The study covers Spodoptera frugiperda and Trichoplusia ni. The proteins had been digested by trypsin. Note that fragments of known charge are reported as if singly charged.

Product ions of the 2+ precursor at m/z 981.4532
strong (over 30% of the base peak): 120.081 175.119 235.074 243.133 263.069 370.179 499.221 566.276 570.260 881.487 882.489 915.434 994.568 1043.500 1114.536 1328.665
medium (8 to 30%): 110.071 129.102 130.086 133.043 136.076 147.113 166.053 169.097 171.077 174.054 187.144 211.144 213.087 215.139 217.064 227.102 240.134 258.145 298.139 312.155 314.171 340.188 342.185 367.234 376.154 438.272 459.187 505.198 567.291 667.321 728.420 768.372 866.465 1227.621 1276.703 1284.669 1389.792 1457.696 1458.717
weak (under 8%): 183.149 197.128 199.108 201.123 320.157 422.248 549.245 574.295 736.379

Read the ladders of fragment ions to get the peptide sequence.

A precursor at m/z 981.4532 with charge 2+ means a neutral mass of 1960.892 Da.

y series read C-terminus first; origin at water plus a proton (19.018):
y1 175.119: +156.101 = R
y ion 566.276: +391.157 = a gap of unknown composition
y ion 667.321: +101.045 = T
y ion 768.372: +101.051 = T
y ion 915.434: +147.062 = F
y ion 1043.500: +128.066 = Q
y ion 1114.536: +71.036 = A
y ion 1227.621: +113.085 = L/I
y ion 1328.665: +101.044 = T
y ion 1457.696: +129.031 = E
End of the y ladder to MH+: 504.20 = a gap of unknown composition

b ladder from the N-terminus, baseline proton = 1.007:
b2 263.069: +262.062 = a gap (could be D + M(+15.99), or M + M, in either order)
b3 376.154: +113.085 = L/I
b4 505.198: +129.044 = E

So far the sequence reads <262.062>LEETLAQFTT<391.157>R, with masses in place of the unread parts. Mass does not tell L from I, so L stands for either.

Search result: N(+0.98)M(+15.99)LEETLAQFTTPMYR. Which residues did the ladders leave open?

262.062 = N(+0.98)M(+15.99) (calculated 262.062)
391.157 = PMY (calculated 391.157)
Peptide mass: 1960.891 Da (calculated).

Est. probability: 99%
Labelled peaks:
1114.536 → y9
263.069 → b2
175.119 → y1
566.276 → y4
235.074 → a2
1043.500 → y8
1328.665 → y11
915.434 → y7
120.081 → Imm-F
1227.621 → y10
136.076 → Imm-Y
768.372 → y6
667.321 → y5
1457.696 → y12
376.154 → b3
505.198 → b4
312.155 → b3-CH4SO
549.245 → y4-NH3